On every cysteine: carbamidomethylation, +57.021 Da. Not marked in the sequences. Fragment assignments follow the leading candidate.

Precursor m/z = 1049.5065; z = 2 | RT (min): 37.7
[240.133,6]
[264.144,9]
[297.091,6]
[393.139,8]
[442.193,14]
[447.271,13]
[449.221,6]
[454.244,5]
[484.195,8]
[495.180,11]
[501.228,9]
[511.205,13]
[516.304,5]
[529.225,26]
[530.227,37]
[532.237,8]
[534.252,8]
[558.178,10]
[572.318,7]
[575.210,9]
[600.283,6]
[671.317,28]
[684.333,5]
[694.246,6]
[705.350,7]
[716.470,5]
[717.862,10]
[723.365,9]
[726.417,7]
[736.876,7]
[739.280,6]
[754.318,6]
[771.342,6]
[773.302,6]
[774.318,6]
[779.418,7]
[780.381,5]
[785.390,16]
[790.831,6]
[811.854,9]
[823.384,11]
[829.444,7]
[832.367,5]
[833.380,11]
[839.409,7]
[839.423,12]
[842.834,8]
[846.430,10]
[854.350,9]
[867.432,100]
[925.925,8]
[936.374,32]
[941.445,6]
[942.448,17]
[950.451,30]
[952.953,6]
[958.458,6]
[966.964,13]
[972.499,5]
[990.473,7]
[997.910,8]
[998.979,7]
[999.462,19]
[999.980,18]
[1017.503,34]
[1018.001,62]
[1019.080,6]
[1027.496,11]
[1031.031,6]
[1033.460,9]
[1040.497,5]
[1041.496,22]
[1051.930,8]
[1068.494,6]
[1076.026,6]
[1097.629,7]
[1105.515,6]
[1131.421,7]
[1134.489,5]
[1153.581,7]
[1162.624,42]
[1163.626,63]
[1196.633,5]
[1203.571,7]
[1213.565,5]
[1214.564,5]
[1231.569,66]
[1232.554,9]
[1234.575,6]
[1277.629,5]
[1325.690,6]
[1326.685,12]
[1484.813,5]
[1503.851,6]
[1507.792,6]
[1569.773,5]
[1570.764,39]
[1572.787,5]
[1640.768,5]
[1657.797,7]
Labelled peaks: 534.252: y_5, 671.317: y_6, 867.432: y_8, 1162.624: y_11, 1325.690: y_12, 736.876: y_13 2+, 1569.773: y_14, 785.390: y_14 2+, 950.451: y_17 2+, 998.979: y_18 2+, 442.193: b_4, 529.225: b_5, 773.302: b_7, 936.374: b_8, 1231.569: b_11, 839.423: b_15 2+, 966.964: b_18 2+, 941.445: y_17-H2O 2+, 990.473: y_18-NH3 2+, 511.205: b_5-H2O, 1068.494: b_10-CH4SO, 1213.565: b_11-H2O, 958.458: b_18-NH3 2+, 501.228: a_5, 1203.571: a_11, 1017.503: p-CH4SO 2+, 1040.497: p-H2O 2+, 447.271: int PVHL, 1018.001: p-CH4SO 2+ 13C, 1214.564: b_11-H2O 13C
Best candidate: TPQDSPM(+15.99)YPVVPVHLD(-18.01)GTF
Reliability: weak, 45%
Next best: TPQDSPM(+15.99)YPVVPVHLDGT(-18.01)F (weak, 40%); something else (very weak, 15%)
The peaks do not settle the modification site.

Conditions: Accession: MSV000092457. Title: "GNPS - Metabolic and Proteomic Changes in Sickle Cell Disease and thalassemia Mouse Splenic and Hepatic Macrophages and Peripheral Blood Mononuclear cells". Sample: Mus musculus. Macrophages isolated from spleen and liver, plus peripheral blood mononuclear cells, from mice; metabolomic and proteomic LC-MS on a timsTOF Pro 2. Sample details: material: spleen macrophages; health: beta-thalassemia; genotype: Hbbth3/+ (heterozygous beta1/beta2 globin deletion). The digest was prepared with trypsin. Instrument for these spectra: timsTOF Pro 2.